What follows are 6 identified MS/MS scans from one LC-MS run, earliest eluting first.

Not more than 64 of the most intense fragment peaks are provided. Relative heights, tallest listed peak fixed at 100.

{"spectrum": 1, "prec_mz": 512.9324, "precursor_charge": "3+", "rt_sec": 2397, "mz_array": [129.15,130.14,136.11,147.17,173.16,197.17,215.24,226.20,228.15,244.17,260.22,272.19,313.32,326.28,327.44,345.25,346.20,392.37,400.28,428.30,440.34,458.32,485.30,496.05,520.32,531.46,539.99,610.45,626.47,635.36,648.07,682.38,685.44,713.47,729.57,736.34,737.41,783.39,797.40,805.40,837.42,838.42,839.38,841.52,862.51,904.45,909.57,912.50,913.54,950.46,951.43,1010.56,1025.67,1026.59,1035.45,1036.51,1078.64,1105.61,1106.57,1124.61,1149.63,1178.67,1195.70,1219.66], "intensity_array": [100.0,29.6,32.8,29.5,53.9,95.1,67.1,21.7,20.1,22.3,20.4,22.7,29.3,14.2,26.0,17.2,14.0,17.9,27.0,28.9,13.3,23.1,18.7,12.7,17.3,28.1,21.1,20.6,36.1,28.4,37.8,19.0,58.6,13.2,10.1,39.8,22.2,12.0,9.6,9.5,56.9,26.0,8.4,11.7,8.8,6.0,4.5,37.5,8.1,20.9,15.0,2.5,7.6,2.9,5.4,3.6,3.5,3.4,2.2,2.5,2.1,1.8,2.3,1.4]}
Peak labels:
129.15  y1-H2O+
147.17  y1+
215.24  a2+
260.22  y2+
326.28  b3-H2O+
392.37  b7-H2O++
520.32  y4+
539.99  y9++
635.36  y5+
648.07  y11++
682.38  b6-H2O+
736.34  y6+
737.41  y6+ isotope
783.39  b7-H2O+
837.42  y7+
838.42  y7+ isotope
950.46  y8+
951.43  y8+ isotope
1078.64  y9+
Sequences that fit:
1. EITDKITTDEMIK: 0.99
Precursor error: +0.1 ppm
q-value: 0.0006
Precursor neutral mass: 1535.775 Da

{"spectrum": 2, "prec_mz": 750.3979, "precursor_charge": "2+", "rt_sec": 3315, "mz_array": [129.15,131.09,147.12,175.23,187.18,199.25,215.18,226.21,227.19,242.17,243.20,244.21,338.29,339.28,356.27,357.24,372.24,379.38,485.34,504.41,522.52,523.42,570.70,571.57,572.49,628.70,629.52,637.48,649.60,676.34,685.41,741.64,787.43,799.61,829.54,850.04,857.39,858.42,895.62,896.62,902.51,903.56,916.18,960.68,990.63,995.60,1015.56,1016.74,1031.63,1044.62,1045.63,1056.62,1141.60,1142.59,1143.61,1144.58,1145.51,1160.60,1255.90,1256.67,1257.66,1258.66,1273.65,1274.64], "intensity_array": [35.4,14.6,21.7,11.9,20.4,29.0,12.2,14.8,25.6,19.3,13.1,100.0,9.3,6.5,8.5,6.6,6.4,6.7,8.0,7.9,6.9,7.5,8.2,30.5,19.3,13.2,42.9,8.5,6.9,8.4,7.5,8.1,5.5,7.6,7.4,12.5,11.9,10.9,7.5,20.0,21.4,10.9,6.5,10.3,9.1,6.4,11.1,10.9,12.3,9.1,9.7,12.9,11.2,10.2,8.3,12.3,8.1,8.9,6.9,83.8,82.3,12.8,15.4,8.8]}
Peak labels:
129.15  y1-H2O+
147.12  y1+
199.25  a2+
226.21  y2-H2O+
227.19  b2+
244.21  y2+
338.29  b3-H2O+
356.27  b3+
485.34  b4+
571.57  b10++
637.48  y11++
685.41  y6+
741.64  precursor-H2O++
787.43  a7+
799.61  y7+
902.51  y8+
903.56  y8+ isotope
1015.56  y9+
1141.60  b10+
1142.59  b10+ isotope
1144.58  y10+
1145.51  y10+ isotope
1256.67  b11+
1257.66  b11+ isotope
1273.65  y11+
1274.64  y11+ isotope
Sequences that fit:
1. LLEEICNLGRDPK: 0.90
Precursor neutral mass: 1498.781 Da

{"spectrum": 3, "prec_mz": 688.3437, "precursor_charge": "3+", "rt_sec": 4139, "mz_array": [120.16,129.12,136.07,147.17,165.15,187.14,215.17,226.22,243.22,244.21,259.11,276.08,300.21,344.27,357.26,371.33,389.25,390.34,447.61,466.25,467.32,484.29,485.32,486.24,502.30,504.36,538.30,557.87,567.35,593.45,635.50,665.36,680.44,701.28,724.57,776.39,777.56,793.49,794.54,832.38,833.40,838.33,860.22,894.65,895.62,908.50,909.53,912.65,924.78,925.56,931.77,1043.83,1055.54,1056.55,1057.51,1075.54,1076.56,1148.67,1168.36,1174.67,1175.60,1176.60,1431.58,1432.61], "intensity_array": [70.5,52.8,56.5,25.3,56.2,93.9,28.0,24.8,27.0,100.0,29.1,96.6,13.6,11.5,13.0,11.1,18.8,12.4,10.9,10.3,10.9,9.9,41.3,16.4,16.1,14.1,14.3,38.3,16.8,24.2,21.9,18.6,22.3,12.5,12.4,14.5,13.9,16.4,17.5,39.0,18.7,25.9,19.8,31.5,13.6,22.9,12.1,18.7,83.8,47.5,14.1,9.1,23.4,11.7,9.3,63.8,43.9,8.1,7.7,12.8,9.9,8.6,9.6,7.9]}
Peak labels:
120.16  F immonium
129.12  y1-H2O+
147.17  y1+
226.22  y2-H2O+
244.21  y2+
259.11  b2-NH3+
276.08  b2+
357.26  y3+
371.33  b3-H2O+
389.25  b3+
504.36  y4+
538.30  y9++
680.44  y12++
794.54  y14++
838.33  y15++
894.65  y16++
1075.54  y9+
1076.56  y9+ isotope
1174.67  y10+
1175.60  y10+ isotope
Sequences that fit:
1. FQISNNGQVPCHFSFIPK: 0.90
Precursor neutral mass: 2062.009 Da

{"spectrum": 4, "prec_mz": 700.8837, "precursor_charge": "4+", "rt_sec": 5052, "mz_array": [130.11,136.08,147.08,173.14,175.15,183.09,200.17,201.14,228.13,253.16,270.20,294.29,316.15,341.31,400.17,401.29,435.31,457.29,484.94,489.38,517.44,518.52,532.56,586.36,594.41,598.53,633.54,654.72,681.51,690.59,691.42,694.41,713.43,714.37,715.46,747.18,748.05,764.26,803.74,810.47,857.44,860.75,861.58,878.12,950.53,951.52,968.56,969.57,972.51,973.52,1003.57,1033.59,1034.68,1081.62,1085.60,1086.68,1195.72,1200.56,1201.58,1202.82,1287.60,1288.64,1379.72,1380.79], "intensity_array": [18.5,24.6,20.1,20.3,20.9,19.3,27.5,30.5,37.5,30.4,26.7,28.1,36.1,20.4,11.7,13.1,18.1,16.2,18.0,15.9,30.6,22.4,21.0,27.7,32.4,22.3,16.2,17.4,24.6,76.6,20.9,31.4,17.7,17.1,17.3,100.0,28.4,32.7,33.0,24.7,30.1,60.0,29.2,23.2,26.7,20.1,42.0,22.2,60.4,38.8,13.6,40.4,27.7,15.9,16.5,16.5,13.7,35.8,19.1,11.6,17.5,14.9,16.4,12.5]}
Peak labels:
130.11  y1-NH3+
136.08  Y immonium
147.08  y1+
253.16  b2-NH3+
270.20  b2+
294.29  y2+
341.31  b6++
457.29  y3+
484.94  b9++
517.44  y8++
594.41  b5+
598.53  b11++
633.54  y10++
681.51  b6+
690.59  y11++
747.18  y12++
803.74  y13++
810.47  b7+
860.75  y14++
950.53  b9-H2O+
951.52  b9-H2O+ isotope
968.56  b9+
969.57  b9+ isotope
972.51  b18-H2O++
1033.59  y8+
1034.68  y8+ isotope
1081.62  b10+
1195.72  b11+
1379.72  y11+
1380.79  y11+ isotope
Sequences that fit:
1. IRPLNSEGTLNLLNCEPPRLIYFK: 0.90
Precursor neutral mass: 2799.506 Da

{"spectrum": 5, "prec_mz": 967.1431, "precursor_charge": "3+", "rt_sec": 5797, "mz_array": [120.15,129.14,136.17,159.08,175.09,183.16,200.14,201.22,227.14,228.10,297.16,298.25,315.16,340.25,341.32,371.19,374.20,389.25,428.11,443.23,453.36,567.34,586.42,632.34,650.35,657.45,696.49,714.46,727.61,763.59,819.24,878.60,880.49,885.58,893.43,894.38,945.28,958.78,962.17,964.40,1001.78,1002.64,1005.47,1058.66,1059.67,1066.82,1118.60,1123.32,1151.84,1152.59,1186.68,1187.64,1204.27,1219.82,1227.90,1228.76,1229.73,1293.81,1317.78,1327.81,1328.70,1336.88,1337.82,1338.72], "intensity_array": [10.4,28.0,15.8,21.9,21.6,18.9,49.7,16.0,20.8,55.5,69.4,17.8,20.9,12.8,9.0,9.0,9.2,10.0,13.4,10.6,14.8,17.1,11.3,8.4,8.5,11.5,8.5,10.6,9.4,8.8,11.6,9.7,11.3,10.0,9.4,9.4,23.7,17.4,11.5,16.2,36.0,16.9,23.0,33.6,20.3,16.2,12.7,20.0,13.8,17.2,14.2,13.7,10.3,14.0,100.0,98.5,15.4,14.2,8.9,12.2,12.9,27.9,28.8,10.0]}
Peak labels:
175.09  y1+
200.14  a2+
228.10  b2+
297.16  b3-H2O+
315.16  b3+
428.11  b4-H2O+
586.42  y5+
657.45  y6+
714.46  b13-H2O++
880.49  b8-H2O+
893.43  y17++
945.28  y18++
1001.78  y19++
1058.66  y11+
1059.67  y11+ isotope
1186.68  y12+
1227.90  y23++
1317.78  y13+
1327.81  y25-H2O++
1336.88  y25++
Sequences that fit:
1. NLSMPLELICSDEHMQGSGSLAQAVIR: 0.90
Precursor neutral mass: 2898.407 Da

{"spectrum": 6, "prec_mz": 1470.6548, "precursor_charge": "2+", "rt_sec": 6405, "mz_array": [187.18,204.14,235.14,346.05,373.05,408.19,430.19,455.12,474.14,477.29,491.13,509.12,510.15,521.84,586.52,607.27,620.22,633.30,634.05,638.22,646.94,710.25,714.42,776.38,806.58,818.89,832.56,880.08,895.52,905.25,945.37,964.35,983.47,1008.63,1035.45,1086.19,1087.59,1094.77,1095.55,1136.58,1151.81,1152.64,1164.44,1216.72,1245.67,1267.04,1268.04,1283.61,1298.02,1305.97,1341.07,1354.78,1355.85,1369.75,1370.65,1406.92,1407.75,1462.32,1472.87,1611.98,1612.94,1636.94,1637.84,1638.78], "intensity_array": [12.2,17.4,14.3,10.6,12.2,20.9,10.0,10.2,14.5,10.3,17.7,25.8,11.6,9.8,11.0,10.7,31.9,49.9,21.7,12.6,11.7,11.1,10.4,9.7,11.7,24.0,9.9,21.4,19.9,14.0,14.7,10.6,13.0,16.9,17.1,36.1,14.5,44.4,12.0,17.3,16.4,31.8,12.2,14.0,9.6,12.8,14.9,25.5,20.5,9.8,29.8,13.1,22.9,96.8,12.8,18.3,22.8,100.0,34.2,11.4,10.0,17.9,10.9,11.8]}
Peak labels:
187.18  y2-NH3+
204.14  y2+
408.19  b3+
477.29  y5+
491.13  b4-H2O+
509.12  b4+
510.15  b4+ isotope
620.22  b5-H2O+
633.30  y6+
638.22  b5+
806.58  y14++
880.08  y15++
895.52  y8+
964.35  b8-H2O+
1008.63  y9+
1035.45  b9-H2O+
1094.77  y19++
1136.58  y10+
1164.44  b10-H2O+
1216.72  y21++
1267.04  y22++
1283.61  y11+
1354.78  y12+
Sequences that fit:
1. [+42.0106]-CDFTEDQTAEFKEAFQLFDRTGDGK: 0.90
Precursor neutral mass: 2939.295 Da

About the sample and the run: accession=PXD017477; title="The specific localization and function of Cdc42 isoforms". Taxon: Homo sapiens. GFP-Trap pull-down from transfected HEK cell lysates, on-bead trypsin/LysC digestion, C18 StageTip desalting; nanoLC C18 50 cm, 100 min gradient, Orbitrap Fusion with HCD and ion-trap MS/MS; Sequest HT/Proteome Discoverer search results (.msf). Conditions of this sample: strain: HEK; material: cell lysate; extract: GFP-Trap immunoprecipitation, on-bead trypsin/LysC digest; time: 2 days after transfection. Proteins were digested with trypsin. Acquisition details: instrument Orbitrap Fusion, fragmentation HCD. Fragment m/z values are accurate only to about 0.5.